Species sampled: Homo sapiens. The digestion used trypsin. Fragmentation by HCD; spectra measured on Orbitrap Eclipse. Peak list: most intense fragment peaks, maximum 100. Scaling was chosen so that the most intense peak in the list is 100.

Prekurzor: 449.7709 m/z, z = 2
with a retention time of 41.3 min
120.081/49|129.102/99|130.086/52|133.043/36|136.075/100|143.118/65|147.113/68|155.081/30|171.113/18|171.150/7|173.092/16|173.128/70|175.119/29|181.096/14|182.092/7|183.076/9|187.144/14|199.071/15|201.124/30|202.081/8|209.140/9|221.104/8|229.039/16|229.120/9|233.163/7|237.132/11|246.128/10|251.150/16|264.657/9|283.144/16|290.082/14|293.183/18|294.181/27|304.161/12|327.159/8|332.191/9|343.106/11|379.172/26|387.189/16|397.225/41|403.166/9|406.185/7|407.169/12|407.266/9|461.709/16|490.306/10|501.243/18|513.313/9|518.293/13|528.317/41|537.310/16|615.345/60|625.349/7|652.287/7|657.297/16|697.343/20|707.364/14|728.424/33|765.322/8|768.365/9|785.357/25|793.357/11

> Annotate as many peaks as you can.
129.102: y1-H2O
130.086: y1-NH3
143.118: a2
147.113: y1
171.113: b2
201.124: y2-NH3
264.657: y6^2
332.191: y4
528.317: y6
615.345: y7
728.424: y8

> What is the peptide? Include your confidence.
GIISPVGGAK, probability 0.99

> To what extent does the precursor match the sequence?
Using the theoretical m/z of 449.7715, one obtains an error of -1.2 ppm.

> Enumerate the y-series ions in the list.
y1, y4, y6, y7 and y8.

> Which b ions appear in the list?
b2.